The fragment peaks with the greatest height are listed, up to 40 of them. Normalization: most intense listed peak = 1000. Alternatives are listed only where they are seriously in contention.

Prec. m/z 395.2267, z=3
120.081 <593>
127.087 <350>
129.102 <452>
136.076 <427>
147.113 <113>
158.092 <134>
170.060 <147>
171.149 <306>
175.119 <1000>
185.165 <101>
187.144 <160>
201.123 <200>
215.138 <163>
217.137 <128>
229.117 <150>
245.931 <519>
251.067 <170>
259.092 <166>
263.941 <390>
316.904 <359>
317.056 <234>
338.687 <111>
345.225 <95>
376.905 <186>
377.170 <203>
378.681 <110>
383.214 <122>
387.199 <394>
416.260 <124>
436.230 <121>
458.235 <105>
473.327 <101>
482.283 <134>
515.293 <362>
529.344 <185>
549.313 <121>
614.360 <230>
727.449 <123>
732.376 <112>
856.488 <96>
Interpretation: VVEELVKPDR
Confidence: secure
Next best: none found
Modifications: none | Matched intensity: 28% | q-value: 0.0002 | Species: Salpingoeca rosetta | Observed mass: 1182.658 Da | Stretches of unproven order: V1-E3, P8-D9
What each peak is:
mz,ion
175.119,y1
387.199,y3
515.293,y4
614.360,y5
727.449,y6
856.488,y7
158.092,y1-NH3
171.149,a2

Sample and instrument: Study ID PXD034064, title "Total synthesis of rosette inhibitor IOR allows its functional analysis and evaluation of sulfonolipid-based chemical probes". The digesting enzyme was trypsin.